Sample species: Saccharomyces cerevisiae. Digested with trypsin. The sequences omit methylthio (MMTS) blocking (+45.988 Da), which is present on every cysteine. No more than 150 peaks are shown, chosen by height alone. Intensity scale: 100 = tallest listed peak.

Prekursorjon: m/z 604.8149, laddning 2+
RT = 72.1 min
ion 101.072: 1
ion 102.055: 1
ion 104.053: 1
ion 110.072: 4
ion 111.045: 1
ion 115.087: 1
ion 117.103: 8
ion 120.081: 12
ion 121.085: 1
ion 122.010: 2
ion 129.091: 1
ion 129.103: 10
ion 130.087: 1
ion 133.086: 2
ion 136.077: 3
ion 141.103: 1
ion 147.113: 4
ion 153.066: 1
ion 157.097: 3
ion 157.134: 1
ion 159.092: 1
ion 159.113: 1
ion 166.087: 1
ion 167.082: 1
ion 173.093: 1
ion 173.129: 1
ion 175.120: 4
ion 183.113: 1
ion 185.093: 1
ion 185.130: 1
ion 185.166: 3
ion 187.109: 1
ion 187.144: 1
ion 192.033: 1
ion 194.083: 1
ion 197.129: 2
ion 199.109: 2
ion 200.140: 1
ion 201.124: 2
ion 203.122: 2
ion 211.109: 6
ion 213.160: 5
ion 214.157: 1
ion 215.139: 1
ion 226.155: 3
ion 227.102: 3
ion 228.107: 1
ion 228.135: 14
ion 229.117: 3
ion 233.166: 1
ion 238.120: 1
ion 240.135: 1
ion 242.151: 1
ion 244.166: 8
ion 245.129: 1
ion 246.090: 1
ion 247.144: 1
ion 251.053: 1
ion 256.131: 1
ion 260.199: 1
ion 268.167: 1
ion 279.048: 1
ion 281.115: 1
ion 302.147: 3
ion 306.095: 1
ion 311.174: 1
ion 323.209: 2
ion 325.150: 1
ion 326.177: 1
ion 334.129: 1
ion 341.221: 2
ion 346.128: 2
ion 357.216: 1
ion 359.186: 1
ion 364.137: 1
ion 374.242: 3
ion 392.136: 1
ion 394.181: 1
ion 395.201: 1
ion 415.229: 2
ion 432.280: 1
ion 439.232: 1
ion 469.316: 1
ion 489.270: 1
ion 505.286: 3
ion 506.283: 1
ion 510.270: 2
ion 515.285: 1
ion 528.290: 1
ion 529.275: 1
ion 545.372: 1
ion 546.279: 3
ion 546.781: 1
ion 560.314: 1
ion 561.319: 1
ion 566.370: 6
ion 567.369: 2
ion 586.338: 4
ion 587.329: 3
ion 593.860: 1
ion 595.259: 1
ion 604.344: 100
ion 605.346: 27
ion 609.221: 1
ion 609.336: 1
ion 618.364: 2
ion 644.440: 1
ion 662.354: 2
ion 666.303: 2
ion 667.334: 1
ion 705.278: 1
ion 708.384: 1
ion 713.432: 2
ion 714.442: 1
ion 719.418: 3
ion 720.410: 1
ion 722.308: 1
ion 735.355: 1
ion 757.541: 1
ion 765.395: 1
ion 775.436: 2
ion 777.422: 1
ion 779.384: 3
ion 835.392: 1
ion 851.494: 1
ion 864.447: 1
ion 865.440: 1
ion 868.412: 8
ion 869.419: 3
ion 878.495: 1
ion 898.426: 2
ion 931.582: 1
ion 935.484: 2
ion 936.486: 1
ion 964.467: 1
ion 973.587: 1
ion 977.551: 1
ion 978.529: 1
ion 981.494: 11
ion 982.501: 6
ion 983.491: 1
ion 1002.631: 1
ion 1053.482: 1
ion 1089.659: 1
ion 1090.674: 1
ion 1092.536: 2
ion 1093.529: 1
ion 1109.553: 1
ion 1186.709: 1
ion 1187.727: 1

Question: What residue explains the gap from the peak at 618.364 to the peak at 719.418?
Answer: They sit 101.054 apart, and that matches threonine (T) (residue mass 101.048).

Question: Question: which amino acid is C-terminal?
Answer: It is lysine (K).

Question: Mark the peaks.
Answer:
mz,ion
228.135,b2
981.494,y8
129.103,y1-H2O
868.412,y7
982.501,y8 M+1
211.109,b2-NH3
147.113,y1
505.286,y4
869.419,y7 M+1
374.242,y3
546.279,y9-H2O++
719.418,y6
341.221,b3
618.364,y5
323.209,b3-H2O
1092.536,y9-NH3
346.128,internal LCT-H2O
200.140,a2
364.137,internal LCT
130.087,y1-NH3
260.199,y2
104.053,imm(M)
546.781,y9-H2O++ M+1
357.216,y3-NH3
101.072,imm(Q)
835.392,b7
1109.553,y9
964.467,y8-NH3

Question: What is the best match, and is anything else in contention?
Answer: {"VQLCTLMNIK": 0.99}
Probably co-isolated: GVCEIFGVDPK, charge 2, m/z 605.29; its peaks: b2 157.097, y2 244.166, b3 306.095, y5 515.285, y6 662.354, y7 775.436, y9 1053.482